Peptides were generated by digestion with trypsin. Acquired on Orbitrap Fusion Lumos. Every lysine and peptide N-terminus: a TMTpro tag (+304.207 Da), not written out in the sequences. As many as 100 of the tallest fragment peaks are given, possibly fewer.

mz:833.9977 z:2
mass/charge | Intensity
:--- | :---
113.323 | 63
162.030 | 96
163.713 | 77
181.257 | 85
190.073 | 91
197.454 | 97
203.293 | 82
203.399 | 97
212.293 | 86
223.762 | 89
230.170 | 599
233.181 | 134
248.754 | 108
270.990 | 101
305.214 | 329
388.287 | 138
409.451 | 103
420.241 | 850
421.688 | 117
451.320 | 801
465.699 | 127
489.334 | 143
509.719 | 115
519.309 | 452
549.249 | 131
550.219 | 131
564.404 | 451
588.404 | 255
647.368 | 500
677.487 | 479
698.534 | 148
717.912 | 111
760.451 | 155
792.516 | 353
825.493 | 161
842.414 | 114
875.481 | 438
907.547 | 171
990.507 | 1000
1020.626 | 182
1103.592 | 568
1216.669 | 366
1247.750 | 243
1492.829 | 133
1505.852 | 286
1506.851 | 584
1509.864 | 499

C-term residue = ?
Lysine (K).

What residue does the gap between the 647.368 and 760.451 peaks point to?
The gap equals 113.083 and corresponds to leucine or isoleucine (L/I), which has a residue mass of 113.084.

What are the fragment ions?
* 451.320 = y1
* 564.404 = y2
* 677.487 = y3
* 792.516 = y4
* 907.547 = y5
* 1020.626 = y6
* 647.368 = b3
* 760.451 = b4
* 875.481 = b5
* 990.507 = b6
* 1103.592 = b7
* 1216.669 = b8
* 305.214 = whole tag

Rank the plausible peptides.
LNDIN[Deamidated]DILK (near certain)

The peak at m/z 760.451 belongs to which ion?
The identity of the m/z 760.451 peak is b4: the first 4 residues (LNDI), charge 1+.

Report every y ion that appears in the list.
y1, y2, y3, y4, y5 and y6.